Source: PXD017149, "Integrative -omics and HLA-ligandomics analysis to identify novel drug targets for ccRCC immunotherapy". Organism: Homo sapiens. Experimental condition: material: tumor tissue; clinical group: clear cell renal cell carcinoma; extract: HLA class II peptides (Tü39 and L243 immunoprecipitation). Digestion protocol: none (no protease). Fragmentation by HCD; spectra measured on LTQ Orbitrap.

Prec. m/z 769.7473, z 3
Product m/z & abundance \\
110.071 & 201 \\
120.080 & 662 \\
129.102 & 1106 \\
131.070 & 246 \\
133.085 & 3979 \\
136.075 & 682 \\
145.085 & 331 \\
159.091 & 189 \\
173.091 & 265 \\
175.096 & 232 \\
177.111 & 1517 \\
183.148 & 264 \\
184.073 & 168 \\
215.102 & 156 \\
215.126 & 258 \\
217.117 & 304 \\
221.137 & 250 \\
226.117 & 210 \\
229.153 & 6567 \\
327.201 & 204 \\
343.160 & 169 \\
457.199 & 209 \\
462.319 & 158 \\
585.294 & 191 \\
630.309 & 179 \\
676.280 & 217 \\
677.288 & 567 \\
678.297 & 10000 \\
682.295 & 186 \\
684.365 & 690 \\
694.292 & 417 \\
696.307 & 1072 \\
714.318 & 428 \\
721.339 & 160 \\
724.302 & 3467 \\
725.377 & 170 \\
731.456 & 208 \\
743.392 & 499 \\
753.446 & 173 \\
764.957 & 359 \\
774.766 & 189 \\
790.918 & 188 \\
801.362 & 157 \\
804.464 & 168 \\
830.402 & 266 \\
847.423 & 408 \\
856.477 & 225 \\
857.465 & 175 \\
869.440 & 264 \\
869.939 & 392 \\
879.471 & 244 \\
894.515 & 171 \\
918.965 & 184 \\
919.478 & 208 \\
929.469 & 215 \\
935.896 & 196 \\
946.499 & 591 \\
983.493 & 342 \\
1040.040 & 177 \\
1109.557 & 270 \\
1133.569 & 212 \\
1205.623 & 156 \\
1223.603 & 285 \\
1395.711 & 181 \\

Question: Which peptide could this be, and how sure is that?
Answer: KNDNLVYVYNLGTKDVEIPL
Confidence: secure
Not ruled out: none close

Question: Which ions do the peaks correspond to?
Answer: 136.075 = imm(Y), 226.117 = b2-NH3, 229.153 = y2, 327.201 = internal NLV, 343.160 = internal DNL, 457.199 = internal NDNL, 585.294 = b5, 684.365 = b6, 830.402 = b7-NH3, 847.423 = b7, 869.440 = b15++, 869.939 = b15++ isotope, 918.965 = b16++, 929.469 = b8-NH3, 946.499 = b8, 983.493 = b17++, 1040.040 = b18++, 1109.557 = b9, 1223.603 = b10

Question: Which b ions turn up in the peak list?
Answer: b5, b6, b7, b8, b9, b10, b15, b16, b17 and b18.

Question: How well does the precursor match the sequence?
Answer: The computed m/z is 769.7459; the error is therefore +1.8 ppm.

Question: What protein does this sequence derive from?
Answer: Laminin subunit alpha-4 (LAMA4, Q16363), residues 900 to 919.

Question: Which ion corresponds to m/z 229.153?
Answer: The ion y2 gives the peak at m/z 229.153; it corresponds to the last 2 residues (PL), charge 1+.